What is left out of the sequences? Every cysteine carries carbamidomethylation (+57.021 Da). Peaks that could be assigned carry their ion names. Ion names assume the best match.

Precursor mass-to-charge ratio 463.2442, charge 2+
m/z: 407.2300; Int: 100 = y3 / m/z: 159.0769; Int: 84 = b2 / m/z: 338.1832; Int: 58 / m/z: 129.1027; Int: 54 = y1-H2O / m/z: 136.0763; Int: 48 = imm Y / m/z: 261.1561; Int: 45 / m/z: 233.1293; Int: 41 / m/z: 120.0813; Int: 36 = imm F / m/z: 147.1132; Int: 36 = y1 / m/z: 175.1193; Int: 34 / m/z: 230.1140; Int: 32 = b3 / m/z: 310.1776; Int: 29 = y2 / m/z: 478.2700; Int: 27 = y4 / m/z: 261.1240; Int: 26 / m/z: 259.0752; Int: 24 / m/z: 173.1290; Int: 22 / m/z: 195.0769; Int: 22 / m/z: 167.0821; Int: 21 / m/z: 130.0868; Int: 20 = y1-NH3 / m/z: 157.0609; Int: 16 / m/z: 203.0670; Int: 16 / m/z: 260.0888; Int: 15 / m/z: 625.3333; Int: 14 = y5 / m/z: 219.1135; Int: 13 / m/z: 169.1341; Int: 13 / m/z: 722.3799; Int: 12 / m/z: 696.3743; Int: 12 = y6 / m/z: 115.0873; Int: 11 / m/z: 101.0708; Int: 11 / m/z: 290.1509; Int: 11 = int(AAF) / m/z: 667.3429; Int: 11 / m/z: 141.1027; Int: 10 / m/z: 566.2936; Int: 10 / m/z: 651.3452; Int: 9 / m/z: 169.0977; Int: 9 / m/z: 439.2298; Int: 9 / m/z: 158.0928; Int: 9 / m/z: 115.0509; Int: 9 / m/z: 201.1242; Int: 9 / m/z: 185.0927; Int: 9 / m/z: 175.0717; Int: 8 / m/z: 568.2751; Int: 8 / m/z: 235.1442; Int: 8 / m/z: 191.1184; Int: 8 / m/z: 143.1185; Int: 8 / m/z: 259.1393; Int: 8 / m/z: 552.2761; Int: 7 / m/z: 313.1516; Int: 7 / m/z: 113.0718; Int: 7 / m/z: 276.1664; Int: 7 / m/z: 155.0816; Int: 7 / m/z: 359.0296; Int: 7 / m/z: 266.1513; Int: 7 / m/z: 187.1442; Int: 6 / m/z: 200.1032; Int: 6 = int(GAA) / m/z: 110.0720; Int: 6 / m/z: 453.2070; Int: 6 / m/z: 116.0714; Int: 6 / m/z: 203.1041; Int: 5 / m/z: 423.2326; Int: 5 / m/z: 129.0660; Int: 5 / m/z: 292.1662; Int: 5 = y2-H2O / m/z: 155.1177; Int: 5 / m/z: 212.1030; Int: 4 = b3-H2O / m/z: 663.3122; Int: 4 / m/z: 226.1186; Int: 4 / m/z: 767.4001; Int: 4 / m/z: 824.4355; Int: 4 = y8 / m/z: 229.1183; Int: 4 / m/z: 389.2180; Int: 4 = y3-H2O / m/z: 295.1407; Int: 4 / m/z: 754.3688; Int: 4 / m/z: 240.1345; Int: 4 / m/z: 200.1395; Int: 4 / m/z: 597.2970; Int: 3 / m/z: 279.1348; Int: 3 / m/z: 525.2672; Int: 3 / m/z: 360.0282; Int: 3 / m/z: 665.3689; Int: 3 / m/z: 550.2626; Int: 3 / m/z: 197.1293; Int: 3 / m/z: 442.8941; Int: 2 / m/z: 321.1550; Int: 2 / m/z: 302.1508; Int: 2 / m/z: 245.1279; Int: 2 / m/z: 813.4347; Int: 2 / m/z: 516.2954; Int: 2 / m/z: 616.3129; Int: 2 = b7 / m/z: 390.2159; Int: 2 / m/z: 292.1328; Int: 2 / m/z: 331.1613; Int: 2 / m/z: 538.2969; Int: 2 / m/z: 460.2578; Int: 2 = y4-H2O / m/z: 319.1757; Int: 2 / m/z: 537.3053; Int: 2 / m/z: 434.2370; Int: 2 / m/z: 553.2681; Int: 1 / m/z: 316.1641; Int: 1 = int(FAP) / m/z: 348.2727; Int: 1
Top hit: TGAAFAPYK
Match probability: 0.99
Theoretical neutral mass: 924.4705 Da
Mass error: +3.6 ppm
Share of listed intensity explained: 43%
Bond coverage: 8 of 8
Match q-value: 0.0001
From protein: Oligopeptidase F (HMPREF9195_00828, A0AA87NN43)
Neutral mass: 924.474 Da

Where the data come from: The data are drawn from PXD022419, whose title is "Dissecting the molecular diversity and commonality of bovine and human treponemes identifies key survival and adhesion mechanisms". Sample details: organism: Treponema sp. T19; material: cell pellet. Cleavage enzyme: trypsin. What were the spectra measured on? Q Exactive.